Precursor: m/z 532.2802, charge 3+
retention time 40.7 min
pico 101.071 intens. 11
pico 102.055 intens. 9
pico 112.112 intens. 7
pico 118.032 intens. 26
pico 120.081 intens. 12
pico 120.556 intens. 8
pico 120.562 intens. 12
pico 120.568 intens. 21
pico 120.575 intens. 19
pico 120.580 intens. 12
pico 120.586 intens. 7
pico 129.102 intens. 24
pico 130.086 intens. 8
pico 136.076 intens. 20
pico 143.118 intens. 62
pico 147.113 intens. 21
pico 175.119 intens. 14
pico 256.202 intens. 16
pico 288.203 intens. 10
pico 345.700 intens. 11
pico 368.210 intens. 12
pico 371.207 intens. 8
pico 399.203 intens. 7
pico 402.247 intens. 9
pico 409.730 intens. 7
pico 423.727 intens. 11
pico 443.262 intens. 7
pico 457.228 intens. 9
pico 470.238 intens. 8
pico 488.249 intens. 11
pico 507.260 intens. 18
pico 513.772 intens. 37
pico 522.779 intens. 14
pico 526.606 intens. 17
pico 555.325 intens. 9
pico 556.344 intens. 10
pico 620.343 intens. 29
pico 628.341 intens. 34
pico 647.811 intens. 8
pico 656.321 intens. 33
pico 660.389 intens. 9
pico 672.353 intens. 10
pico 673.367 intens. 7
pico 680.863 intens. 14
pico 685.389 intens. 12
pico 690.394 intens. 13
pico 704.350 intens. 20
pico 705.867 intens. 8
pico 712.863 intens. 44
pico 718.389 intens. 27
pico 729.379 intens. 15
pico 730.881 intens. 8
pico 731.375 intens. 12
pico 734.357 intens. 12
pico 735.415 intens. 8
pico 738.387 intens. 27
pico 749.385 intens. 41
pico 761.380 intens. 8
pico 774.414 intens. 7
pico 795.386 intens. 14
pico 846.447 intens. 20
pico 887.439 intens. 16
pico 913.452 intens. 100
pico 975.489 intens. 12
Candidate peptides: {"[Carbamidomethyl]-LLRDYQELM[Oxidation]NVK": "more likely than not, 80%", "other": "less likely, 20%"}
Measured neutral mass: 1593.819 Da
Peak labels: 143.118 [a1], 712.863 [y11 2+], 749.385 [y6], 656.321 [y10 2+], 620.343 [y5], 718.389 [b5], 129.102 [y1-H2O], 147.113 [y1], 136.076 [immonium Y], 704.350 [y11-NH3 2+], 846.447 [b6], 507.260 [y4], 526.606 [p-NH3 3+], 256.202 [a2], 680.863 [y11-CH4SO 2+], 690.394 [a5], 975.489 [b7], 685.389 [y6-CH4SO], 731.375 [y6-H2O], 488.249 [b7 2+], 101.071 [immonium Q], 423.727 [b6 2+], 556.344 [y5-CH4SO], 102.055 [immonium E], 555.325 [b4], 130.086 [y1-NH3], 647.811 [y10-NH3 2+], 443.262 [y4-CH4SO]

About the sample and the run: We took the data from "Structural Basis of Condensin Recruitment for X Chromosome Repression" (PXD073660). This sample is of Caenorhabditis elegans origin. Peptides were generated by digestion with trypsin. Measured on Orbitrap Ascend.